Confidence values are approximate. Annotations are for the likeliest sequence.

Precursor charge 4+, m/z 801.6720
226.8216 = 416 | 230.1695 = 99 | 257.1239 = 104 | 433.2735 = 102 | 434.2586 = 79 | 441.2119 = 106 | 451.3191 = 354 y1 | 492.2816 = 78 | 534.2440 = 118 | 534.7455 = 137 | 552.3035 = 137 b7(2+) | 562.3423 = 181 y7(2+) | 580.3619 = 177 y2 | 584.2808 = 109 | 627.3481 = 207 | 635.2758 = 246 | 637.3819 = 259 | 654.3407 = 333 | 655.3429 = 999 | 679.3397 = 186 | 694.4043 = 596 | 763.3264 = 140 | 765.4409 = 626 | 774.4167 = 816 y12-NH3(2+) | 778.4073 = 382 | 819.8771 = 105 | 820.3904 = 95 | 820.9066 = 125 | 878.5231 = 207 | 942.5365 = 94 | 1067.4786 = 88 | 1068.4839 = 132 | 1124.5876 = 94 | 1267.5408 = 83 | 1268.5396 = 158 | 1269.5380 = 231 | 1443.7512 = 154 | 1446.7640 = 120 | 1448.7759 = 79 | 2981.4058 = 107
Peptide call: (tmtpro)-RGEDIIDFSMGNPDGATPPHIVEK(tmtpro) (60%) / something else (40%)

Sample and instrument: Proteins were proteolysed with trypsin. Run on Orbitrap Fusion Lumos.